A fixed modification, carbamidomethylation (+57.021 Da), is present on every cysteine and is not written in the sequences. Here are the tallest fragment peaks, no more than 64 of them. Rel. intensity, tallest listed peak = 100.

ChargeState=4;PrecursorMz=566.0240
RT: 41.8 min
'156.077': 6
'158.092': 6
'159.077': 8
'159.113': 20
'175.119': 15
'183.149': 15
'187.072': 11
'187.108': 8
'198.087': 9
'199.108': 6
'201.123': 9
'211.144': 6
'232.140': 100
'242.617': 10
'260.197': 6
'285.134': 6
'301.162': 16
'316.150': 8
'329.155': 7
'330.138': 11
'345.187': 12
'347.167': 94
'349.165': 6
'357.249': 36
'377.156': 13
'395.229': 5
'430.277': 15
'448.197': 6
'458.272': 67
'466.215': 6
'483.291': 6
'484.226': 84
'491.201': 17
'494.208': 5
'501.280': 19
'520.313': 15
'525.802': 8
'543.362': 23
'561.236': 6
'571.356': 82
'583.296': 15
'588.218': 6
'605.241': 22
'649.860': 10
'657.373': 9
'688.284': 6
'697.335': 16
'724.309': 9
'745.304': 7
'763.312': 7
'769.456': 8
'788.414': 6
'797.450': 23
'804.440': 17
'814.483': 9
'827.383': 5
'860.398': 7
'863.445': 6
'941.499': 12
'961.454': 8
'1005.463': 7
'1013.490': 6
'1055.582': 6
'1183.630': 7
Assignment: (pyro)-QQHNNTGESVELHFHYPIK (prob. 99%)
Modifications: cyclisation to pyroglutamate on the N-terminus
Chemical formula: C101H145N29O31
Theoretical neutral mass: 2260.0661 Da
Error: +0.3 ppm
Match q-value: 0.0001
Residues the ladder does not order: Q1-H3, T6-G7, E8-V10, E11-L12, I18-K19
Annotation:
mz,ion
260.197,y(2) +IK
357.249,y(3) +P
520.313,y(4) +Y
657.373,y(5) +H
804.440,y(6) +F
941.499,y(7) +H
1183.630,y(9) +EL
377.156,b(3) +(pyro)-QQH
491.201,b(4) +N
605.241,b(5) +N
763.312,b(7) +TG
588.218,b(5)-NH3
688.284,b(6)-H2O
745.304,b(7)-H2O
349.165,a(3)

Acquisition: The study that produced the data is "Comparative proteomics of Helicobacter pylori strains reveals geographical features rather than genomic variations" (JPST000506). The sample: organism: Helicobacter pylori. Digestion of the proteins employed trypsin.